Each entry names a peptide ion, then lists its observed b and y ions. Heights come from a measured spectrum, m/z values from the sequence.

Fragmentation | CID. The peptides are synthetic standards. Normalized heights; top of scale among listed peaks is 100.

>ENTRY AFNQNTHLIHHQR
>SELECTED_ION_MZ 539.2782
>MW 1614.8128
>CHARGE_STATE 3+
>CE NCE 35
219.113 → 9 b2
220.622 → 2 y3^2
289.151 → 6 y4^2
303.178 → 2 y2
333.156 → 2 b3
345.693 → 2 y5^2
402.235 → 6 y6^2
440.236 → 10 y3
461.214 → 14 b4
463.728 → 3 b8^2
470.765 → 9 y7^2
521.289 → 24 y8^2
575.257 → 2 b5
577.295 → 8 y4
578.310 → 33 y9^2
588.799 → 3 b10^2
642.339 → 14 y10^2
657.329 → 2 b11^2
690.379 → 16 y5
699.361 → 100 y11^2
721.358 → 2 b12^2
772.895 → 6 y12^2
803.464 → 1 y6
813.364 → 1 b7
926.448 → 1 b8
1039.532 → 2 b9
$$$$

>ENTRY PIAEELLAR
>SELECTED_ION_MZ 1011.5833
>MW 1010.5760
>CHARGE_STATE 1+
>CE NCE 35
359.240 → 3 y3
411.224 → 25 b4
472.324 → 67 y4
540.266 → 39 b5
601.367 → 100 y5
653.350 → 85 b6
730.409 → 7 y6
766.435 → 40 b7
801.446 → 17 y7
837.472 → 27 b8
914.531 → 14 y8
$$$$

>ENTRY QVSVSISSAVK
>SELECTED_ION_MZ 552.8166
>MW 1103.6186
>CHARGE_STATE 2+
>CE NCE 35
228.134 → 11 b2
404.250 → 11 y4
439.253 → 11 y9^2
491.282 → 47 y5
604.366 → 21 y6
691.398 → 100 y7
790.467 → 11 y8
859.452 → 5 b9
877.499 → 53 y9
$$$$